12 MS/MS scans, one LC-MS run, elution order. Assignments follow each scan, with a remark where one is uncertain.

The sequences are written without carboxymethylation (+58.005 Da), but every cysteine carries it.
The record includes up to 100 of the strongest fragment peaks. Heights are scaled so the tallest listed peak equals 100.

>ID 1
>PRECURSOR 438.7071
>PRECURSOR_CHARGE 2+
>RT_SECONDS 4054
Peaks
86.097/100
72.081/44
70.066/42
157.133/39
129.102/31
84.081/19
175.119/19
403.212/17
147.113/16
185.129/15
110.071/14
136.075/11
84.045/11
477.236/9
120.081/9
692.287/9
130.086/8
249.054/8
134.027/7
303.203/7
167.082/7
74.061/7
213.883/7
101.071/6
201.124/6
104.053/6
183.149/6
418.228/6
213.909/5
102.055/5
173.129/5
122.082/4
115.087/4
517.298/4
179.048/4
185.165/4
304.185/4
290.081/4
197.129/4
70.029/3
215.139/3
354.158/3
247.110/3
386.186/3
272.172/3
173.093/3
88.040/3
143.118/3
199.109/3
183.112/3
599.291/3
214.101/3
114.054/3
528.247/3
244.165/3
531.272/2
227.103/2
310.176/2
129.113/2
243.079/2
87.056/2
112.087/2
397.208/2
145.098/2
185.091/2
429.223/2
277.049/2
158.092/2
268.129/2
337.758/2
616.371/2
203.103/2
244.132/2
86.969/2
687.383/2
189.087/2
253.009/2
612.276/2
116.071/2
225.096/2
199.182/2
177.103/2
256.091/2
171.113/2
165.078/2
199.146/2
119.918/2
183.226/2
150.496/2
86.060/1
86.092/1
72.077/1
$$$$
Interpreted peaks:
y1 +R 175.119
y3 +PM 403.212
y4 +Q 531.272
y5 +C 692.287
b2 +AL 185.129
y1-NH3 158.092
y3-NH3 386.186
a2 157.133
P immonium 70.066
Q-NH3 immonium 84.045
L/I immonium 86.097
Q immonium 101.071
M immonium 104.053
R-NH3 immonium 112.087
R immonium 129.113
Best match: ALCQPMR 80%
Observed mass: 875.400 Da

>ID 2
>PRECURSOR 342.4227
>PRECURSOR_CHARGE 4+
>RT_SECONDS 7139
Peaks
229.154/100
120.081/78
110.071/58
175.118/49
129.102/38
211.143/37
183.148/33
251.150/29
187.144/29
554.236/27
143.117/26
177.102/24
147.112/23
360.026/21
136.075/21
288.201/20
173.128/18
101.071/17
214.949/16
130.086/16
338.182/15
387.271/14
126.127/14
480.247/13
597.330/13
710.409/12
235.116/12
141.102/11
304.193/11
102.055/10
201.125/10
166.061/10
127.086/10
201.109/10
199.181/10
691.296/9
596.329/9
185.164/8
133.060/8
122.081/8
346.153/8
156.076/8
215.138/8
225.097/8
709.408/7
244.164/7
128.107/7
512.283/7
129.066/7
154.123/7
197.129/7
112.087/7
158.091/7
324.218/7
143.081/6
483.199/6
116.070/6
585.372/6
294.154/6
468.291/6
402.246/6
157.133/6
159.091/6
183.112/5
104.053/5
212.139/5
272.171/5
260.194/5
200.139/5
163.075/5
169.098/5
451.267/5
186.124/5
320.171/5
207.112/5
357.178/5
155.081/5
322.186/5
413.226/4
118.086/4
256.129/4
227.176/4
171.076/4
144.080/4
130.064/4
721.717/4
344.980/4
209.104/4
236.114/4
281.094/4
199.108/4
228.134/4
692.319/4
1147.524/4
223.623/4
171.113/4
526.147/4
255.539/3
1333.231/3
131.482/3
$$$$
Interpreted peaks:
y1 +R 175.118
y2 +F 322.186
y3 +C 483.199
y4 +A 554.236
y5 +H 691.296
y5 2+ 346.153
b2 +LH 251.150
b3 +S 338.182
b4 +L 451.267
y1-NH3 158.091
b3-H2O 320.171
Q immonium 101.071
H immonium 110.071
R-NH3 immonium 112.087
F immonium 120.081
Best match: LHSLQPHACFR 99%
Observed mass: 1365.662 Da

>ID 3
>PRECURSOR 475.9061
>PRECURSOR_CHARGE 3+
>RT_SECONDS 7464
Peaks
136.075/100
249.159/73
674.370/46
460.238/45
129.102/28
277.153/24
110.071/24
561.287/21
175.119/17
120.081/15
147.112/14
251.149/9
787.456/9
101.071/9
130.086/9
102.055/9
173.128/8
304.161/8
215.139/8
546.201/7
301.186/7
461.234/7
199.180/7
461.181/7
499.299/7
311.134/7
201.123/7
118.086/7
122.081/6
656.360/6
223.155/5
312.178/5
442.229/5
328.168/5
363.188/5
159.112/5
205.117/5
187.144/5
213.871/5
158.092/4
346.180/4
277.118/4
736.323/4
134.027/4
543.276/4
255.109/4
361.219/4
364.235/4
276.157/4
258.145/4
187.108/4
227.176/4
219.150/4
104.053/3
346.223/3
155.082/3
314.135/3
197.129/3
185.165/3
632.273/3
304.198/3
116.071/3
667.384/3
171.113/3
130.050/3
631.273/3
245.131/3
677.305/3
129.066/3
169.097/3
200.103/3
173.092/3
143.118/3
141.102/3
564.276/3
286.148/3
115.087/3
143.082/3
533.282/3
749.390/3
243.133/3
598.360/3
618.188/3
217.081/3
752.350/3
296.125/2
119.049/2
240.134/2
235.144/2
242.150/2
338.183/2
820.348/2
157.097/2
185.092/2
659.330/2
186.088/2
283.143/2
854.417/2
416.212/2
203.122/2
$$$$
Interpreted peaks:
y1 +K 147.112
y3 +GP 301.186
y4 +D 416.212
y6 +DK 659.330
y7 +C 820.348
b2 +HL 251.149
b3 +L 364.235
y1-H2O 129.102
y1-NH3 130.086
b3-H2O 346.223
a2 223.155
E immonium 102.055
H immonium 110.071
Best match: HLLLECDKDGPK 90%
Observed mass: 1424.696 Da

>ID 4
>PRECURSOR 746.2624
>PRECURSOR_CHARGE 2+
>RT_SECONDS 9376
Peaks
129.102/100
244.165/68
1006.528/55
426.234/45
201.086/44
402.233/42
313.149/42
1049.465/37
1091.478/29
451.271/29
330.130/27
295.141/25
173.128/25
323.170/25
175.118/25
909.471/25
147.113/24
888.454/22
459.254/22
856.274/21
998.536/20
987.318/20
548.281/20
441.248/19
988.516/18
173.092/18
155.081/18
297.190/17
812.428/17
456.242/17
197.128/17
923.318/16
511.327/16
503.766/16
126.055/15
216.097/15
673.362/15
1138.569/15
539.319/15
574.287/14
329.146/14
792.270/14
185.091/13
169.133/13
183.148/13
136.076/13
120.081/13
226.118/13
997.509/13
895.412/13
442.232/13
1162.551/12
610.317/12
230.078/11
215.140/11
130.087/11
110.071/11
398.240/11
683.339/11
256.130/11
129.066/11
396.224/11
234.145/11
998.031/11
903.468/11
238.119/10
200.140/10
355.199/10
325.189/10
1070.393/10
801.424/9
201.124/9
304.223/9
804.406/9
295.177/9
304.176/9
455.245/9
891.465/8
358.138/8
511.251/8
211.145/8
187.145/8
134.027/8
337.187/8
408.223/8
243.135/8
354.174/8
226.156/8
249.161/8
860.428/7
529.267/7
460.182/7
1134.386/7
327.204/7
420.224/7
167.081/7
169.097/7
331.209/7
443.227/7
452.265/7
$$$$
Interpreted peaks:
y1 +R 175.118
y6 856.274
y7 +M 987.318
y8 +F 1134.386
b2 +GA 129.066
b4 +ND 358.138
y7-CH4SO 923.318
y8-CH4SO 1070.393
F immonium 120.081
Best match: GANDFMCDEM[Oxidation]ER 85%
Observed mass: 1490.510 Da
Probably co-isolated: AEELCSQVNEGVR/2 at m/z 746.34, with b2 201.086, b3 330.130, y3 331.209, y6 673.362, y7 801.424, y8 888.454, y9 1049.465, y10 1162.551

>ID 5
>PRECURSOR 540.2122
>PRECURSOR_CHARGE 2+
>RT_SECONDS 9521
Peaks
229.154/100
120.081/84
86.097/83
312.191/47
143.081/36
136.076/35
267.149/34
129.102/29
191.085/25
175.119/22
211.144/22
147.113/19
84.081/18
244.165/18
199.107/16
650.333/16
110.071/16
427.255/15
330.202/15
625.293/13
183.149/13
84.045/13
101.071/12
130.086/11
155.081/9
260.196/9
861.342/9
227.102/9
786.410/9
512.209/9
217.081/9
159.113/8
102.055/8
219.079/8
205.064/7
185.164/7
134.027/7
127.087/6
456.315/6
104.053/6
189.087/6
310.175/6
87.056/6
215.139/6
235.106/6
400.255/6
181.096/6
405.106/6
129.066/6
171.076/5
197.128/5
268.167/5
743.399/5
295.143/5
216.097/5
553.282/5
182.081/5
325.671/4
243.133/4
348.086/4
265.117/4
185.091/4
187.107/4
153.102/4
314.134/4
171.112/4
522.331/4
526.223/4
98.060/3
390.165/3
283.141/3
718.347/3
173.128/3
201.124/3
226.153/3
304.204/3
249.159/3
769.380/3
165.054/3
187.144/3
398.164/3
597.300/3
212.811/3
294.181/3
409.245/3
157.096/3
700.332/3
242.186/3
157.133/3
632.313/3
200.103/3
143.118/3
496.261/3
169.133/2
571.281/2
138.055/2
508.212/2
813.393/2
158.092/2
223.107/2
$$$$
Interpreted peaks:
y1 +K 147.113
y2 +Y 310.175
y4 +NF 571.281
y5 +E 700.332
y6 +C 861.342
b2 +SM 219.079
y1-H2O 129.102
y1-NH3 130.086
a2 191.085
E-H2O immonium 84.045
K-NH3 immonium 84.081
N immonium 87.056
E immonium 102.055
M immonium 104.053
F immonium 120.081
Y immonium 136.076
Best match: SMCENFYK 99%
Observed mass: 1078.410 Da

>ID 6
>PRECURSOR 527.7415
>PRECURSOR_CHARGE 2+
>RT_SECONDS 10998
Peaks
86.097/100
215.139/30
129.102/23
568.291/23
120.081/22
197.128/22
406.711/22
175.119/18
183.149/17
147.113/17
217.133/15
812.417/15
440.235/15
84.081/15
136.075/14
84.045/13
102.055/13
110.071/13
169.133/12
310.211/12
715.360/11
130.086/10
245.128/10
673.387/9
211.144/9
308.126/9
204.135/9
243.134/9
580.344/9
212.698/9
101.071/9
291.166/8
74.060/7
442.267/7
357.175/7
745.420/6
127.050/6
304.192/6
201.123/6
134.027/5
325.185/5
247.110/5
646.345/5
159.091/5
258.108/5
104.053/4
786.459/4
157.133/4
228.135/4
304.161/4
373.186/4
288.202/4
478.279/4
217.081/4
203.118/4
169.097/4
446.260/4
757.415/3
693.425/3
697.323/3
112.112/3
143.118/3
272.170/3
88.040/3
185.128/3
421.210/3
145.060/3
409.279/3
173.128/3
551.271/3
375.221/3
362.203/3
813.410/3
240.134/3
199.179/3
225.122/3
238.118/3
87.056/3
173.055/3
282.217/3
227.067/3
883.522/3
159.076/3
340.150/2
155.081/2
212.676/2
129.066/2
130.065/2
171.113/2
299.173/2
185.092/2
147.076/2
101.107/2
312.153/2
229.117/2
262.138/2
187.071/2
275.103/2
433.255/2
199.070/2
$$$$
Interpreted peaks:
y1 +K 147.113
y2 +C 308.126
y3 +I 421.210
y5 +EF 697.323
y1-H2O 129.102
y1-NH3 130.086
b2-H2O 227.067
b3-H2O 340.150
a1 102.055
a2 217.081
E-H2O immonium 84.045
K-NH3 immonium 84.081
L/I immonium 86.097
D immonium 88.040
K immonium 101.107
F immonium 120.081
Best match: EDIEFICK 95%
Observed mass: 1053.468 Da

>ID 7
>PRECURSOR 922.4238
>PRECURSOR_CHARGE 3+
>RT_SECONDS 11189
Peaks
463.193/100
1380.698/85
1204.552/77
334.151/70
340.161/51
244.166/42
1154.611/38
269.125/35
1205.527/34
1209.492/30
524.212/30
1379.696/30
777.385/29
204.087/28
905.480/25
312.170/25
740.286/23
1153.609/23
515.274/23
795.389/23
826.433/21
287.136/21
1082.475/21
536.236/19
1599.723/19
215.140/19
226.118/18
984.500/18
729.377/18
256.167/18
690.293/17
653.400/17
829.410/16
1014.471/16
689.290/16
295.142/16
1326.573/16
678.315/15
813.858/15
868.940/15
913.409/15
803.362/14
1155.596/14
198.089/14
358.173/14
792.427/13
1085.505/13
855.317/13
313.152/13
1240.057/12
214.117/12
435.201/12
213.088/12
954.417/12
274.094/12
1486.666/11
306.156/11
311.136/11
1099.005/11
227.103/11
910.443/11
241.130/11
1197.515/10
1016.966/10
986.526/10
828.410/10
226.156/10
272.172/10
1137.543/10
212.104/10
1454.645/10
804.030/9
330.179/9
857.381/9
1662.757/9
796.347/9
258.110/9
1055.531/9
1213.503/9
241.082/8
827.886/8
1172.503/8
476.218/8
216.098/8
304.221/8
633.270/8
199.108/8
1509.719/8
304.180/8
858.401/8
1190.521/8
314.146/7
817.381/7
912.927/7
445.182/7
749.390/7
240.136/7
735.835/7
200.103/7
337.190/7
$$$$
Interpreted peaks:
y4 524.212
y6 +TD 740.286
y7 +D 855.317
y9 +KV 1082.475
y10 +D 1197.515
y11 +E 1326.573
y12 +K 1454.645
y13 2+ +H 796.347
y14 +A 1662.757
y17 2+ +WAL 1016.966
y20 2+ +PDY 1204.552
y21 2+ +A 1240.057
b4 287.136
b5 +A 358.173
b4-H2O 269.125
b5-H2O 340.161
b11-H2O 1085.505
a5 330.179
int(GGT-H2O) 198.089
int(GGT) 216.098
int(ALA) 256.167
int(PDYWA) 633.270
Best match: AGGTAPDYWALAHKEDKVDTDTSCR 99%
Observed mass: 2764.250 Da

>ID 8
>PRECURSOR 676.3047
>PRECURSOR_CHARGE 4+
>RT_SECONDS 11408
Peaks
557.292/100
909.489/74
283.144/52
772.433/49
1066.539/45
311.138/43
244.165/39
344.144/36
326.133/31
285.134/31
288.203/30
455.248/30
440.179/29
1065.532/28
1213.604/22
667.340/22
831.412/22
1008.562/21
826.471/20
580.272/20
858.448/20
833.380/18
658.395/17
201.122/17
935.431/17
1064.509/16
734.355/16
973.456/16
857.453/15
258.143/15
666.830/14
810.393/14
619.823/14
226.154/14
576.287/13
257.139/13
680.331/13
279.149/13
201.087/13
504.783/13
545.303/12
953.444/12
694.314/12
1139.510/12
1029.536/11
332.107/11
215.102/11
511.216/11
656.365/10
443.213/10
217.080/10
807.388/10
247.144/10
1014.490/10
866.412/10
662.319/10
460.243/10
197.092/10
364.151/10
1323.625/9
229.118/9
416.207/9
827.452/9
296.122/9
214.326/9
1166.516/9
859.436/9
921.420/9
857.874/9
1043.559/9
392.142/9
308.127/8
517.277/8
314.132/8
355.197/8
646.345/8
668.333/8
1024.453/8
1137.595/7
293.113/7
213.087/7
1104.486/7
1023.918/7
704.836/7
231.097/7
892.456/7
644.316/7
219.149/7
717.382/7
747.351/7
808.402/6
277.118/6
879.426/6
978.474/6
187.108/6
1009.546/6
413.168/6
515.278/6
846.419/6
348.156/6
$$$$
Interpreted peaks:
y2 +PK 244.165
y3 2+ +E 187.108
y4 +S 460.243
y5 +P 557.292
y5 2+ 279.149
y6 +V 656.365
b11 1323.625
b11 2+ 662.319
b14 2+ +FED 857.874
b17 2+ +CGN 1023.918
y2-H2O 226.154
y3-H2O 355.197
y4-NH3 443.213
y8-NH3 810.393
y20-H2O 2+ 1139.510
Best match: YKDSAQKEEMIFEDCGNVPSEPK 90%
Observed mass: 2701.190 Da

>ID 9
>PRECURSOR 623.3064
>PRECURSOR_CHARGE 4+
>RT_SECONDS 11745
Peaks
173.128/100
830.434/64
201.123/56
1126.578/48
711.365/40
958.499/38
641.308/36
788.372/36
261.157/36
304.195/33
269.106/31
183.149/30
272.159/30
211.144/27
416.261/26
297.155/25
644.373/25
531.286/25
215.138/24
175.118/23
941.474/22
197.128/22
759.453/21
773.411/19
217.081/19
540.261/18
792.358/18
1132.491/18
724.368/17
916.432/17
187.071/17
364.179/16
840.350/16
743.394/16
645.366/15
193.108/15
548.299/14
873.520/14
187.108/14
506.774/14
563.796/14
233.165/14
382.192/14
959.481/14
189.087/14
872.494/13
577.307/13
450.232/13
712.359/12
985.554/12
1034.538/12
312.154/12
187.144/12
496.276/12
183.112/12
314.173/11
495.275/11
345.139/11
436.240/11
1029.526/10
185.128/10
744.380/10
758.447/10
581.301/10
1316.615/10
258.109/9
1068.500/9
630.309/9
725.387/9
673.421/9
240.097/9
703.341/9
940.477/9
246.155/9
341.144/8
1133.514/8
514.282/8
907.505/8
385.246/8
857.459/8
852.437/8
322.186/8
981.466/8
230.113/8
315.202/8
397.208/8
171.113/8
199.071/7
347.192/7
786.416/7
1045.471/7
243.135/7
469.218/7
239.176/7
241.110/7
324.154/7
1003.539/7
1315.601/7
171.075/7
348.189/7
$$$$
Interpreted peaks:
y2 +NK 261.157
y5 +STV 548.299
y6 +Y 711.365
y8 +PV 907.505
b2 +HM 269.106
b3 +L 382.192
b4 +I 495.275
b7 +DDD 840.350
b13 2+ 792.358
y5-NH3 531.286
y7-NH3 2+ 397.208
b3-H2O 364.179
a2 241.110
Best match: HMLIDDDYTRPPEPVYSTVNK 90%
Observed mass: 2489.196 Da

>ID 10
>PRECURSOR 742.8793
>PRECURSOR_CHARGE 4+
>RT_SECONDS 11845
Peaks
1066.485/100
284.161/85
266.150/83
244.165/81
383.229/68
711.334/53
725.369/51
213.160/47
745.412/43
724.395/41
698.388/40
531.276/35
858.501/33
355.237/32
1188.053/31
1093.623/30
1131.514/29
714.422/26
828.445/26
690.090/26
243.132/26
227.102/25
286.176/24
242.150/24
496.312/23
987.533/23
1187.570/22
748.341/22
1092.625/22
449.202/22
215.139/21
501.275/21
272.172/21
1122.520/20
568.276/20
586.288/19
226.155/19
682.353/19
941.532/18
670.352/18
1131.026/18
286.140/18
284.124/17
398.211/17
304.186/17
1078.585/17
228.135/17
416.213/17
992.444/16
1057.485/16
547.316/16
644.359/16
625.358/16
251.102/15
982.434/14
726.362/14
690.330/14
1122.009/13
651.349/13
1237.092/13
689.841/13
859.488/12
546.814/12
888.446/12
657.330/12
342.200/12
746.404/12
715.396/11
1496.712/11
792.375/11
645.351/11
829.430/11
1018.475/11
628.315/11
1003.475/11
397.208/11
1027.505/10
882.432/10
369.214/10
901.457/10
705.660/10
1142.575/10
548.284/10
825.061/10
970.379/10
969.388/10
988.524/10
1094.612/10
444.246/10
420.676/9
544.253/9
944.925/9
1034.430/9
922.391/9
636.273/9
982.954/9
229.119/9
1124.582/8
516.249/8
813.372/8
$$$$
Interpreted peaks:
y2 +PK 244.165
y5 +GTE 531.276
y6 +I 644.359
y7 +T 745.412
y8 +I 858.501
y9 +E 987.533
y10 +H 1124.582
y14 1496.712
y15 2+ +E 813.372
y18 2+ +SNH 982.434
y20 2+ +PA 1066.485
y20 3+ 711.334
y21 2+ +E 1131.026
y22 2+ +I 1187.570
y23 2+ +V 1237.092
y23 3+ 825.061
y26 4+ +PSV 689.841
b2 +VI 213.160
b5 +PSV 496.312
b11 1092.625
y2-H2O 226.155
y4-NH3 2+ 229.119
y20-H2O 2+ 1057.485
y21-H2O 2+ 1122.009
y21-NH3 2+ 1122.520
b19-NH3 2+ 982.954
int(PSV-H2O) 266.150
int(PSV) 284.161
int(SVV) 286.176
int(VIE) 342.200
int(PSVV) 383.229
int(PSVVIE) 625.358
int(PASNHE) 636.273
y26 4+ M+1 690.090
Best match: VIPSVVIEPASNHEGEGEHEITIGTEPK 99%
Observed mass: 2967.488 Da

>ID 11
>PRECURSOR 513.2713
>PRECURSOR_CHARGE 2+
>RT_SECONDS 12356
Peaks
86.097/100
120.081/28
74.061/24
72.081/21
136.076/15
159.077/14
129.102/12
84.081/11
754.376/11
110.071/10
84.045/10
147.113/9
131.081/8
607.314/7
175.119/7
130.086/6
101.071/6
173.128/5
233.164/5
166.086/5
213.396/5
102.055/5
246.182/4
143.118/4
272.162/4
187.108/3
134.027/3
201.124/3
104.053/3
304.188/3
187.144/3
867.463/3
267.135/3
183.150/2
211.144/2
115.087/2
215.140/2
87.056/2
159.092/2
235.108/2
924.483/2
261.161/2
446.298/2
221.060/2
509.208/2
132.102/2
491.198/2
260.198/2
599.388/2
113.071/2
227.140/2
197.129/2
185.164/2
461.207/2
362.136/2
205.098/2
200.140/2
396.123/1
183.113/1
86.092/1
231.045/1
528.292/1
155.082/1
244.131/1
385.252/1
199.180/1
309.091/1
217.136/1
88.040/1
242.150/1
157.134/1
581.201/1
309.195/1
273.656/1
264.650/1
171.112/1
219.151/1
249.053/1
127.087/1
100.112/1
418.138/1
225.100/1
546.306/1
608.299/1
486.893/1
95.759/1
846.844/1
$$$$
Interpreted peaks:
y1 +K 147.113
y2 +V 246.182
y4 +SL 446.298
y5 +C 607.314
y6 +F 754.376
y7 +L 867.463
y8 +G 924.483
b2 +TG 159.077
b3 +L 272.162
y1-H2O 129.102
y1-NH3 130.086
y4-NH3 2+ 215.140
a1 74.061
a2 131.081
int(GL-CO) 143.118
int(GL) 171.112
int(SL-CO) 173.128
int(SL-H2O) 183.113
int(SL) 201.124
int(CS-CO) 221.060
int(CS-H2O) 231.045
int(LF-CO) 233.164
int(CS) 249.053
int(LF) 261.161
int(FC) 309.091
int(CSL) 362.136
int(FCS) 396.123
int(CSLV) 461.207
int(LFCS) 509.208
V immonium 72.081
K-NH3 immonium 84.081
L/I immonium 86.097
F immonium 120.081
Best match: TGLFCSLVK 99%
Observed mass: 1024.528 Da

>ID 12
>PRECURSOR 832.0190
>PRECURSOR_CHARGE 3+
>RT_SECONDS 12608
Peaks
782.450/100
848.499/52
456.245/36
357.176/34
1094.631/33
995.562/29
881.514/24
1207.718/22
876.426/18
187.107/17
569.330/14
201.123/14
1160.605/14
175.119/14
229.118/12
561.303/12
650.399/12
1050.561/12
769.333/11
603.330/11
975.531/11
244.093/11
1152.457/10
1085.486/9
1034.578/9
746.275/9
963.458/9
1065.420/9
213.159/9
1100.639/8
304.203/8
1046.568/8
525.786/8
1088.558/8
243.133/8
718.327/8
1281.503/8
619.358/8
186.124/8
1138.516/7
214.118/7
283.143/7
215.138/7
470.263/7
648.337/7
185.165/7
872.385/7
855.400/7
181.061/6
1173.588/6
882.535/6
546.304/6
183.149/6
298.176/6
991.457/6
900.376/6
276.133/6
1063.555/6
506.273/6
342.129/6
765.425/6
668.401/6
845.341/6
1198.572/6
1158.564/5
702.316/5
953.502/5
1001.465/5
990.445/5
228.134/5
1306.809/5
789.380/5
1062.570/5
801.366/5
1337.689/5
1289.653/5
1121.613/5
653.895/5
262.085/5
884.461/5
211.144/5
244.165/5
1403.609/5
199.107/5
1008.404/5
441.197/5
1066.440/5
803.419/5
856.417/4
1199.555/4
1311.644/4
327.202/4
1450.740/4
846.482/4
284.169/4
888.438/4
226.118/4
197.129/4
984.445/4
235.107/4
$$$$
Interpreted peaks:
y2 +HK 284.169
y6 746.275
y7 +V 845.341
y8 +Y 1008.404
y9 +G 1065.420
y10 +S 1152.457
y11 +E 1281.503
b4 441.197
a2 187.107
Best match: DVPEDVAQEMVESGYVCEGDHK 90%
Observed mass: 2493.035 Da
Probably co-isolated: NVLDTSWPTPPPALR/2 at m/z 832.45, with y1 175.119, b2 214.118, b3 327.202, y6 650.399, y8 848.499, y9 1034.578

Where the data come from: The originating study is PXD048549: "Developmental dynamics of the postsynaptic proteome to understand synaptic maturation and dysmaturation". Species in the dataset: Callithrix jacchus and Mus musculus. Sample details: health: normal; time: adult; extract: postsynaptic density fraction. Enzyme used for proteolysis: trypsin. Mass spectrometer: Q Exactive HF-X. Fragmentation method: HCD.